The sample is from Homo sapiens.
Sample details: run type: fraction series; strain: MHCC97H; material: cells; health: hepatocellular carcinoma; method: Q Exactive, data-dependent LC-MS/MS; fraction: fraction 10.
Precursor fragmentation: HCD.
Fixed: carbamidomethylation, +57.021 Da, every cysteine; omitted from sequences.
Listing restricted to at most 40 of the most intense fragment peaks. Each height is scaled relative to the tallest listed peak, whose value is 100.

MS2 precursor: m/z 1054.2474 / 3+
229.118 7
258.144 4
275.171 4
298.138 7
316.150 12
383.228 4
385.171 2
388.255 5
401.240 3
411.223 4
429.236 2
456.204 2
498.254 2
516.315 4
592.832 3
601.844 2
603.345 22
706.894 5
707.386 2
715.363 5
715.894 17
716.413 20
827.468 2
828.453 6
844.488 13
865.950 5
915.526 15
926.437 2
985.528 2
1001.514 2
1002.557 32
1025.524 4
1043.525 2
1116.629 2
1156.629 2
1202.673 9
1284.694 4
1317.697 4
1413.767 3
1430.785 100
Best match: (+42.01)-LVGAAHEELQQSRIRIDSLSAQLSQLQK
Reliability: 90%
Alternative assignments: n/a
Modifications: acetylation on the N-terminus
Molecular formula: C135H230N42O45
Intensity explained: 81%
Cleavages seen: 11 of 27
Neutral mass: 3159.720 Da
Peaks accounted for:
229.118  ID internal
258.144  y2-NH3
275.171  y2
298.138  IDS-H2O internal
316.150  IDS internal
383.228  b4
388.255  y3
429.236  IDSL internal
516.315  y4
592.832  y11-H2O++
601.844  y11++
603.345  y5
706.894  y13-H2O++
707.386  y13-NH3++
715.894  y13++
827.468  y7-NH3
844.488  y7
915.526  y8
985.528  y9-NH3
1002.557  y9
1202.673  y11
1317.697  y12
1413.767  y13-NH3
1430.785  y13